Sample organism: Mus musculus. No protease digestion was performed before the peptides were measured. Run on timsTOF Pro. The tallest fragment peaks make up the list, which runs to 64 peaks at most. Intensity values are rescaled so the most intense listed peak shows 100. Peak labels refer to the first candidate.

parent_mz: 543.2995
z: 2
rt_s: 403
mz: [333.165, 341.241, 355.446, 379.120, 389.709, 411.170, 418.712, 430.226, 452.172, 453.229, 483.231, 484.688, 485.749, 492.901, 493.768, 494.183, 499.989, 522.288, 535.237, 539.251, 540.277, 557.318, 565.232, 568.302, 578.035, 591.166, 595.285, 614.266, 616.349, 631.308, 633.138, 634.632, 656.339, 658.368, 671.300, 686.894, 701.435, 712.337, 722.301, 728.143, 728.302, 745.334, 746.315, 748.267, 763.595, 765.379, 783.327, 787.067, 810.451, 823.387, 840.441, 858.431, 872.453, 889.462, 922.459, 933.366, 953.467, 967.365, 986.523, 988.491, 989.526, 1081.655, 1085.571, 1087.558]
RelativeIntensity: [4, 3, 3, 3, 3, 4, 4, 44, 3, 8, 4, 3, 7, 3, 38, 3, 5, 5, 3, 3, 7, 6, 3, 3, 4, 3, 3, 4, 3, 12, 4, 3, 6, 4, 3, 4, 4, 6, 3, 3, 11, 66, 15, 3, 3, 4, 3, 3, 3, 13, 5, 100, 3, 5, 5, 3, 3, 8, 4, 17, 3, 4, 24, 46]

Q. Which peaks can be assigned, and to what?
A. 430.23 is y4, 631.31 is y6 +SN, 745.33 is y7 +N, 858.43 is y8 +L, 986.52 is y9 +K, 493.77 is y9++, 810.45 is b8, 614.27 is y6-NH3, 922.46 is b9-NH3

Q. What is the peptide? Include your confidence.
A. VKLNSNPGEK [very high]

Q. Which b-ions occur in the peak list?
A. b8.

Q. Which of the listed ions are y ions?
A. y4, y6, y7, y8 and y9.

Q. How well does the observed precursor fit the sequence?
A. The expected m/z is 543.3011, making the error -3.0 ppm.

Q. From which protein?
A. Neuronal vesicle trafficking-associated protein 2 (Nsg2, P47759), residues 2 to 11.